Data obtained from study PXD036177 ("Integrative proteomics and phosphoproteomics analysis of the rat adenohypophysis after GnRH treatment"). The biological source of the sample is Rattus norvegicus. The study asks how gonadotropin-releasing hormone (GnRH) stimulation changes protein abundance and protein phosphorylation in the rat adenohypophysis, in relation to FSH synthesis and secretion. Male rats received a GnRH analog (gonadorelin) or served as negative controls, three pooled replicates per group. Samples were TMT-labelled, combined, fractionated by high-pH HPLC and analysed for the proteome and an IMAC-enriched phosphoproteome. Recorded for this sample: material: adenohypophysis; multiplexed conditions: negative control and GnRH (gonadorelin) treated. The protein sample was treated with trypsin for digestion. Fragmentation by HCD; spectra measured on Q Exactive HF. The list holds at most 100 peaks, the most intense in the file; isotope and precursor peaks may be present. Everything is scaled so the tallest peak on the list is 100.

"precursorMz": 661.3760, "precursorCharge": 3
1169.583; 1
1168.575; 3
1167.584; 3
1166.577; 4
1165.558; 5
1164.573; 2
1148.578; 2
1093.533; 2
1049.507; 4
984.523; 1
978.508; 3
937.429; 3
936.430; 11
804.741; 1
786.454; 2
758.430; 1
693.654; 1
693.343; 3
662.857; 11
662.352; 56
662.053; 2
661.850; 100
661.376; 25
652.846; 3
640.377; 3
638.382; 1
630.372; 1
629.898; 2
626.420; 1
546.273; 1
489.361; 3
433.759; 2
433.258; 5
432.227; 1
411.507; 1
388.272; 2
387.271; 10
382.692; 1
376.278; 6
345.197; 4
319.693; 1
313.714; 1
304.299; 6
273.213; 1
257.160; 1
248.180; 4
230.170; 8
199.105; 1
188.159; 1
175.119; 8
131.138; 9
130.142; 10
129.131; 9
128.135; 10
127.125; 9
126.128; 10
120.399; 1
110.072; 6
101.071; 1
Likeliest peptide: [TMT6plex]-LASHLNLAM[Oxidation]C[Carbamidomethyl]HLK[TMT6plex]
How sure: 99%
Lower-ranked matches: none
Matched intensity: 30%; From protein: Peptidyl-prolyl cis-trans isomerase FKBP4 (Fkbp4, Q9QVC8); Taxon: Rattus norvegicus; Neutral mass: 1981.106 Da; Residues whose order the peaks leave open: L1-H4, L5-N6, L7-M9
Assigned peaks:
* 376.278 = y_1
* 489.361 = y_2
* 626.420 = y_3
* 313.714 = y_3++
* 786.454 = y_4
* 638.382 = b_4
* 319.693 = b_4++
* 433.258 = b_6++
* 661.376 = precursor+++
* 110.072 = imm H
* 230.170 = whole tag
* 126.128 = reporter
* 127.125 = reporter
* 128.135 = reporter
* 129.131 = reporter
* 130.142 = reporter
* 131.138 = reporter
* 433.759 = b_6++ isotope